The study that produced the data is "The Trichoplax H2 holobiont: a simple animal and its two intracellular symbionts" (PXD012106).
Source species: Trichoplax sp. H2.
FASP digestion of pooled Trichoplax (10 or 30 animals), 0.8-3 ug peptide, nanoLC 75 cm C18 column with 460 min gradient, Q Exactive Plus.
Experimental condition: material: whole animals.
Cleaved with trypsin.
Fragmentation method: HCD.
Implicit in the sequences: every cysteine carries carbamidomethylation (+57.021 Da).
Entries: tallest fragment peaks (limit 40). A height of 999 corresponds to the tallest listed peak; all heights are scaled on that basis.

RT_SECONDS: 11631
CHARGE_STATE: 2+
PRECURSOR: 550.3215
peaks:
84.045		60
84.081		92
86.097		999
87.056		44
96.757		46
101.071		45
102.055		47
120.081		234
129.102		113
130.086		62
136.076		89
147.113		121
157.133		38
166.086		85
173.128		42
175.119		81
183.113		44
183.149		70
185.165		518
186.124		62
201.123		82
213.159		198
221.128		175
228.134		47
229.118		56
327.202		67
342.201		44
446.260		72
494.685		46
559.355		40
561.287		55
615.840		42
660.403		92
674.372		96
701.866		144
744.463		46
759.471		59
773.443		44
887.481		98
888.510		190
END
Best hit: VLNVIDLGEK
Match confidence: almost certain
Alternatives: none
Modified residues: none
Formula: C49H86N12O16
Calculated monoisotopic mass: 1098.6285 Da
Matched intensity: 63%
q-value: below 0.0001
Protein match: EIPR1-like beta-propeller domain-containing protein (TRIADDRAFT_27591, B3S2M9)
Order taken from the database: V1-L2, L7-E9
Marked peaks: {"Imm-E-H2O": 84.045, "Imm-K-NH3": 84.081, "Imm-L/I": 86.097, "Imm-N": 87.056, "Imm-E": 102.055, "y1-H2O": 129.102, "y1-NH3": 130.086, "y1": 147.113, "a2": 185.165, "int. ID-CO": 201.123, "b2": 213.159, "int. LN": 228.134, "int. ID": 229.118, "b3": 327.202, "y4": 446.260, "y5": 561.287, "y6": 674.372, "y7": 773.443, "y8": 887.481}
Probable co-eluting peptide: IVEVTSALLR (2+), giving y1 175.119, b3 342.201, y5 559.355, y6 660.403, y7 759.471, y8 888.510